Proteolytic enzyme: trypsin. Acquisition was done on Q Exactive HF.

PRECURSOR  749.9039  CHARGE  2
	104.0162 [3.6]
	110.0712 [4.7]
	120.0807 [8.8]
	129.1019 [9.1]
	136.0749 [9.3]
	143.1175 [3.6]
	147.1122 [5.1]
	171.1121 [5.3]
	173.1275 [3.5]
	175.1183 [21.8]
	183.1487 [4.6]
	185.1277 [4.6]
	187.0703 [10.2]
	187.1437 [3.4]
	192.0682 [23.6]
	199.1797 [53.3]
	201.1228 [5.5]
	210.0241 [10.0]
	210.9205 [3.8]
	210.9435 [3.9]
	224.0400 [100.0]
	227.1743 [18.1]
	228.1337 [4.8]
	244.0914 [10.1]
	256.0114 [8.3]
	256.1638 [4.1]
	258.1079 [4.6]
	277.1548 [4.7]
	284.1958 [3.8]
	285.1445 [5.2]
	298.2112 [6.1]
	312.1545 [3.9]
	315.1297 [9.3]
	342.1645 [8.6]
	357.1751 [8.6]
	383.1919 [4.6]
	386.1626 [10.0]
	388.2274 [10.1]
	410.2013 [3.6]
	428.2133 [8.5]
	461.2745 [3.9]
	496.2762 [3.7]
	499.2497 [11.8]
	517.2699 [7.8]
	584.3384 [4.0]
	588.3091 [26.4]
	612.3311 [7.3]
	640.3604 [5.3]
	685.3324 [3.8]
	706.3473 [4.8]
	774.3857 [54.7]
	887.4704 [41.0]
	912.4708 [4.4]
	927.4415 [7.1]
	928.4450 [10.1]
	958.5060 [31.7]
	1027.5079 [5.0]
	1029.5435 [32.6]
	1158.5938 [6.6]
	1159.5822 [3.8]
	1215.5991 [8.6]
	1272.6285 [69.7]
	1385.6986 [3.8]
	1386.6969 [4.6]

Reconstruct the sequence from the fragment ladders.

The precursor at m/z 749.9039 with charge 2+ has a neutral mass of 1497.793 Da.

y ladder, read from the C-terminal end, beginning with water plus a proton (19.018):
y1 175.1183: +156.1005 = R
y3 388.2274: +213.1091 = a gap that fits G + R, or N + V (order open)
y4 517.2699: +129.0425 = E
y5 588.3091: +71.0392 = A
y6 774.3857: +186.0766 = W
y7 887.4704: +113.0847 = L/I
y8 958.5060: +71.0356 = A
y9 1029.5435: +71.0375 = A
y10 1158.5938: +129.0503 = E
y11 1215.5991: +57.0053 = G
y12 1272.6285: +57.0294 = G
y13 1385.6986: +113.0701 = L/I
Remaining mass between the last y ion and MH+: 113.10 = L/I

b ladder from the N-terminus, baseline proton = 1.007:
b2 227.1743: +226.1670 = maybe L/I + L/I
b3 284.1958: +57.0215 = G
b(n) 612.3311: +328.1353 = a gap (residues unknown)

From these steps alone: LLGGEAALWAE[gap 213.1091]R. I and L are not distinguished.

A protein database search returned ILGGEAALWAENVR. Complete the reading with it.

Gap 213.1091 -> NV (213.111)
Total: 1497.794 Da calculated, 1497.793 Da from the precursor.

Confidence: 99%
Annotated peaks:
ion	m/z
y_1 +R	175.12
y_3 +NV	388.23
y_4 +E	517.27
y_5 +A	588.31
y_6 +W	774.39
y_7 +L	887.47
y_8 +A	958.51
y_9 +A	1029.54
y_10 +E	1158.59
y_11 +G	1215.60
y_12 +G	1272.63
y_13 +L	1385.70
b_2 +IL	227.17
b_3 +G	284.20
b_7	612.33
a_2	199.18
a_7	584.34
int LG-CO	143.12
int LG	171.11
int AL	185.13
int GE	187.07
int LGG	228.13
int EN	244.09
int AAL	256.16
int GEA	258.11
int AEN	315.13
int LGGE	357.18
y_13 iso1	1386.70